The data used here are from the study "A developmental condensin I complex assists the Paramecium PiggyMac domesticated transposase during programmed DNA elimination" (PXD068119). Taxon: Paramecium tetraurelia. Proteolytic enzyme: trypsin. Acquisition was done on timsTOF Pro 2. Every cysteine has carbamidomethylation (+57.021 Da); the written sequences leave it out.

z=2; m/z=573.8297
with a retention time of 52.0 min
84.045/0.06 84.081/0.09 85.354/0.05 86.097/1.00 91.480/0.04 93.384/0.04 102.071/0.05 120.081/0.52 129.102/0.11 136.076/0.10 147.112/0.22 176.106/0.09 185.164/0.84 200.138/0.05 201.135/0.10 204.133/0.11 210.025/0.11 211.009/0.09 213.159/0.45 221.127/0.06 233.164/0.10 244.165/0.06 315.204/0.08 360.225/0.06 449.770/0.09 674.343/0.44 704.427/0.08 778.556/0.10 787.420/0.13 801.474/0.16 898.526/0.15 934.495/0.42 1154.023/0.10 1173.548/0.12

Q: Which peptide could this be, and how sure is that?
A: {"IVFLGDQAVGK": "99%"}

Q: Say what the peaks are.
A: {"84.05": "immonium Q-NH3", "84.08": "immonium K-NH3", "86.10": "immonium L/I", "120.08": "immonium F", "129.10": "y_1-H2O", "147.11": "y_1", "185.16": "a_2", "204.13": "y_2", "213.16": "b_2", "360.23": "b_3", "674.34": "y_7", "787.42": "y_8", "934.50": "y_9"}

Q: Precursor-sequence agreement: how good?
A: A theoretical m/z of 573.8295 puts the error at +0.3 ppm.

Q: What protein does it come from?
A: Rab_C69 protein (rab_C69, Q3SDR7), residues 15 to 25 (not unique: other genes encoding it, 1).

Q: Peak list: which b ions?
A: b2 and b3.